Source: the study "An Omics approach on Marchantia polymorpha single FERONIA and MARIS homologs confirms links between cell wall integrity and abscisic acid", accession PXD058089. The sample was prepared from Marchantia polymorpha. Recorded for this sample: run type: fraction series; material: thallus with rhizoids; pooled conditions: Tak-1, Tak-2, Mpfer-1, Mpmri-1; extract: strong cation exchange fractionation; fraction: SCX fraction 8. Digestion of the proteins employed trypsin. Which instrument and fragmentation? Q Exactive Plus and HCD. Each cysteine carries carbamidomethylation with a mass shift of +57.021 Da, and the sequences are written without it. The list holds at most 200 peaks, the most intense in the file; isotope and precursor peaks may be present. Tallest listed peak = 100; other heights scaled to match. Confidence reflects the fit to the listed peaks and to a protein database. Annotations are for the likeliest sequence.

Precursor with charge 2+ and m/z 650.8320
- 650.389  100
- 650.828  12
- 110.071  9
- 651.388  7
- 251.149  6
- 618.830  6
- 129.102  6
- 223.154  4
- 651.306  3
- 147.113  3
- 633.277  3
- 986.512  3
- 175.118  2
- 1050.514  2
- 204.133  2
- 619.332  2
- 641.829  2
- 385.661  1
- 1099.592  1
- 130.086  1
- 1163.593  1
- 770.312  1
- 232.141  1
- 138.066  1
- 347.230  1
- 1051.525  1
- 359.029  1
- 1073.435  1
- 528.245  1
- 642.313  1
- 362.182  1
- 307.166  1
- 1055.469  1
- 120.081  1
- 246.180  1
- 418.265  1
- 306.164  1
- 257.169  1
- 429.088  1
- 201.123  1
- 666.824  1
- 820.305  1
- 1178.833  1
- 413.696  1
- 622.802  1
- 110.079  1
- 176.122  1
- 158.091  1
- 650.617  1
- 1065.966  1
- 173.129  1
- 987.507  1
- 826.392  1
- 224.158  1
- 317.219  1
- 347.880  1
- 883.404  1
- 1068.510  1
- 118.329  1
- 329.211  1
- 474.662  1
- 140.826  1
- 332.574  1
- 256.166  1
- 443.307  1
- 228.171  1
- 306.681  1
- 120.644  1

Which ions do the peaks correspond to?
ion	m/z
y1	147.113
y2	246.180
y3	347.230
y4	418.265
y9	1050.514
y10	1163.593
b2	251.149
b6	770.312
b6(2+)	385.661
b7	883.404
b9	1055.469
b9(2+)	528.245
y1-18	129.102
y1-17	130.086
y2-18	228.171
y5-18(2+)	257.169
y9-64	986.512
y10-64	1099.592
b3-18	362.182
a2	223.154
precursor-64(2+)	618.830
precursor-18(2+)	641.829
precursor-17(2+)	642.313
precursor(2+)	650.828
int TV-28	173.129
int TV	201.123
imm. H	110.071
a2 isotope	224.158
precursor-64(2+) isotope	619.332
y9-64 isotope	987.507
y9 isotope	1051.525

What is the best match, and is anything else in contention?
HLEENM(ox)LATVK [99%]

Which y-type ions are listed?
y1, y2, y3, y4, y9 and y10.